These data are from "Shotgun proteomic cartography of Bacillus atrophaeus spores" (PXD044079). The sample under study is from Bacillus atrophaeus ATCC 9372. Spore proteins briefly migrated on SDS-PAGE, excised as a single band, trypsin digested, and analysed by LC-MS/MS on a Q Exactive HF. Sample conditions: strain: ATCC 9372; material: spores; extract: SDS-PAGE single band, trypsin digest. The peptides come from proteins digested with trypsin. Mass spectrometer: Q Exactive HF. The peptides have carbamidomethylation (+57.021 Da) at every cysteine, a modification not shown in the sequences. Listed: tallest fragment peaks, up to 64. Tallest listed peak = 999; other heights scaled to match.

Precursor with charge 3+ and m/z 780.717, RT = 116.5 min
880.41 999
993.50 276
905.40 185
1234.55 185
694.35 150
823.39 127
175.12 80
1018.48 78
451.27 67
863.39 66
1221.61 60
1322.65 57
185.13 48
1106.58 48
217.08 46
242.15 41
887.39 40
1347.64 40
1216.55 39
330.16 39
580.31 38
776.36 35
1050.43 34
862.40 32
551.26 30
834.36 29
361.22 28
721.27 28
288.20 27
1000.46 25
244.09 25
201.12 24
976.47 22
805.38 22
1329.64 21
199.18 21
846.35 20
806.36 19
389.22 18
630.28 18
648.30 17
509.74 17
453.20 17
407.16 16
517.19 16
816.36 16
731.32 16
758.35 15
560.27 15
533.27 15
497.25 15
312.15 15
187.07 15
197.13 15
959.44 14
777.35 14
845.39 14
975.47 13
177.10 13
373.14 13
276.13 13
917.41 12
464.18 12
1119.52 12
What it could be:
1. ALGFGSDQEITDLIGENEYLR (prob. 99%)
Mods: none
Calculated mass: 2339.1281 Da
Backbone bonds with an ion: 18 of 20
Order not fixed by the main ion series: A1-L2, G5-S6
Assignments:
m/z 175.12: y1
m/z 288.20: y2
m/z 451.27: y3
m/z 580.31: y4
m/z 694.35: y5
m/z 823.39: y6
m/z 880.41: y7
m/z 993.50: y8
m/z 497.25: y8(2+)
m/z 1106.58: y9
m/z 1221.61: y10
m/z 1322.65: y11
m/z 976.47: y17(2+)
m/z 185.13: b2
m/z 242.15: b3
m/z 389.22: b4
m/z 533.27: b6
m/z 648.30: b7
m/z 776.36: b8
m/z 905.40: b9
m/z 1018.48: b10
m/z 1119.52: b11
m/z 1234.55: b12
m/z 1347.64: b13
m/z 805.38: y6-H2O
m/z 806.36: y6-NH3
m/z 862.40: y7-H2O
m/z 863.39: y7-NH3
m/z 758.35: b8-H2O
m/z 887.39: b9-H2O
m/z 1000.46: b10-H2O
m/z 1216.55: b12-H2O
m/z 1329.64: b13-H2O
m/z 361.22: a4
m/z 187.07: int GE
m/z 217.08: int TD
m/z 244.09: int DQ
m/z 312.15: int ITD-H2O
m/z 330.16: int ITD
m/z 373.14: int DQE